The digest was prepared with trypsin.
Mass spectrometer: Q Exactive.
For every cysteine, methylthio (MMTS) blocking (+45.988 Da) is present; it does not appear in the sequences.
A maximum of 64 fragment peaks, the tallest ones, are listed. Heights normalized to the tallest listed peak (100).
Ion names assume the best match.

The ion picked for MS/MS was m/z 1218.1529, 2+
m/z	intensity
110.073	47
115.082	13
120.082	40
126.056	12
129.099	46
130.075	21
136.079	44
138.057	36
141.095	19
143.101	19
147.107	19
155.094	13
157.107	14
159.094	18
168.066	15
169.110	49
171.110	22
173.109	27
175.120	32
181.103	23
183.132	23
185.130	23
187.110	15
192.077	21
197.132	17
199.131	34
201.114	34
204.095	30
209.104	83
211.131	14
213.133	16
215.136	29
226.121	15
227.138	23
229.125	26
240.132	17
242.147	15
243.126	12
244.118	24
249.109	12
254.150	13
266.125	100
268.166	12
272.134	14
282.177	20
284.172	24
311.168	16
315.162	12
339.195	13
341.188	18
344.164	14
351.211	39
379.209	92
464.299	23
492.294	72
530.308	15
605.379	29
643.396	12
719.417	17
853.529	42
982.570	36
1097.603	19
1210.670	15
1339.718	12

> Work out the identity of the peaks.
110.073 -> immonium H | 120.082 -> immonium F | 157.107 -> y(1)-H2O | 175.120 -> y(1) | 209.104 -> b(2) | 266.125 -> b(3) | 379.209 -> b(4) | 464.299 -> a(5) | 492.294 -> b(5) | 530.308 -> y(4) | 605.379 -> b(6) | 643.396 -> y(5) | 719.417 -> b(7) | 853.529 -> y(7) | 982.570 -> y(8) | 1097.603 -> y(9) | 1210.670 -> y(10) | 1339.718 -> y(11)

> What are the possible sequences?
AHGLILNTFEELDEPILNQLR
ID confidence: 99%

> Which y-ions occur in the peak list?
y1, y4, y5, y7, y8, y9, y10 and y11.

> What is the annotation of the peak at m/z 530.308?
Assignment for m/z 530.308: y(4), i.e. the last 4 residues (NQLR), charge 1+.